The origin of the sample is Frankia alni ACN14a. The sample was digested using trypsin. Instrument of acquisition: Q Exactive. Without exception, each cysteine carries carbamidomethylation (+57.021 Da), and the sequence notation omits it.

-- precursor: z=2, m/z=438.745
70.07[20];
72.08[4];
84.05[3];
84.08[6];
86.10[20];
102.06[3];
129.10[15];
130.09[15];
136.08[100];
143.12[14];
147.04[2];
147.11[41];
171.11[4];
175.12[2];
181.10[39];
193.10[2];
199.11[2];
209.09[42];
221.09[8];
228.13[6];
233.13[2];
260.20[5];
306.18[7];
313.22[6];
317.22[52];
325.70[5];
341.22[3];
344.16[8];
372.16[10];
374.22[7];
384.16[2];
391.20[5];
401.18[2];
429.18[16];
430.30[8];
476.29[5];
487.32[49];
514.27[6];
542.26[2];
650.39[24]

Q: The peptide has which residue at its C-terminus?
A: The residue is lysine (K).

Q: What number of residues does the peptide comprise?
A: 8 residues in total.

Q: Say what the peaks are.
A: y1 +K at 147.11 | y2 +I at 260.20 | y3 +G at 317.22 | y4 +I at 430.30 | y5 +G at 487.32 | y6 +Y at 650.39 | y6 2+ at 325.70 | y7 2+ +P at 374.22 | y1-H2O at 129.10 | y1-NH3 at 130.09 | b2-H2O at 209.09 | b3-H2O at 372.16 | b4-H2O at 429.18 | b5-H2O at 542.26 | a1 at 102.06 | a2 at 199.11 | internal GI-CO at 143.12 | internal GI at 171.11 | internal YG-CO at 193.10 | internal YG at 221.09 | internal GIG at 228.13 | internal GIGI at 341.22 | internal YGIG at 391.20 | P immonium at 70.07 | E-H2O immonium at 84.05 | K-NH3 immonium at 84.08 | L/I immonium at 86.10 | Y immonium at 136.08

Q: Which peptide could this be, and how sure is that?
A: EPYGIGIK
Conf.: very high, 99%

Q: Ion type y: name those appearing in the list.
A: y1, y2, y3, y4, y5, y6 and y7.

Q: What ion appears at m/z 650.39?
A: You are looking at y6 at m/z 650.39, which corresponds to the last 6 residues (YGIGIK), charge 1+.

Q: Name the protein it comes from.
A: Glutamate binding protein of ABC transporter system (FRAAL5714, Q0RDX0), residues 274 to 281.